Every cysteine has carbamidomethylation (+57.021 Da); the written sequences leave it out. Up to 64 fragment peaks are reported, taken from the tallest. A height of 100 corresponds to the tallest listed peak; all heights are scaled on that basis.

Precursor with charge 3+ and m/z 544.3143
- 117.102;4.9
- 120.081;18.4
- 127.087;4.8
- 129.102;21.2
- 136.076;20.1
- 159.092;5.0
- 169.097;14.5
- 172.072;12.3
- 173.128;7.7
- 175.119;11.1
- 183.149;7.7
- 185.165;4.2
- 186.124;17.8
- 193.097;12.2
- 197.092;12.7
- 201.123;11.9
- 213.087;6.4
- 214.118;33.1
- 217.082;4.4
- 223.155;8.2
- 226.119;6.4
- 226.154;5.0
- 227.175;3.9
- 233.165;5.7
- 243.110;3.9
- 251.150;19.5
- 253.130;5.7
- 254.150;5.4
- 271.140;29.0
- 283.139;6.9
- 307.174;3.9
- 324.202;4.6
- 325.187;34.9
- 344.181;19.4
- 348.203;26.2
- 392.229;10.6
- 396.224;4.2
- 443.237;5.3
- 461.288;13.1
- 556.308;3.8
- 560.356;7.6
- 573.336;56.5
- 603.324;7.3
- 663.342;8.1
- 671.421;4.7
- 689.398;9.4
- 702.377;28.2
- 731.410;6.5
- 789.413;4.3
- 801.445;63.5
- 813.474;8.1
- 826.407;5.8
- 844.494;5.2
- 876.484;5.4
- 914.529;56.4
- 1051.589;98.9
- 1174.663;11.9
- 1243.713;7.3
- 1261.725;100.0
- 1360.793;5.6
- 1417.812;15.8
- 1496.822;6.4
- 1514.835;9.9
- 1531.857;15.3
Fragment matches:
1261.73  y11
1051.59  y9
801.45  y7
573.34  y5
914.53  y8
214.12  b2
271.14  b3
702.38  y6
348.20  internal PLH
251.15  internal LH
186.12  a2
1417.81  y13
1531.86  y14
461.29  internal PLHL
197.09  b2-17
172.07  internal NG
175.12  y1
1514.84  y14-17
689.40  internal PLHLVE
223.16  internal LH-28
560.36  internal PLHLV
1243.71  y11-18
253.13  b3-18
1360.79  y12
254.15  internal GVP
556.31  y5-17
First choice: VNGVPLHLVEPSTLR
Posterior probability: 0.99
Chemical formula: C73H123N21O21
Precursor error: +0.5 ppm
Backbone bonds with an ion: 10 of 14
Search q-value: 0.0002
Source protein: Small ribosomal subunit protein uS9 (NEMVEDRAFT_v1g245162, A7SGN4)
Measured neutral mass: 1629.921 Da
Order taken from the database: P5-L6, P11-L14

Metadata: Taxon: Nematostella vectensis. Protein cleavage by trypsin. MS/MS acquired on Q Exactive. Note that fragments of known charge are reported as if singly charged.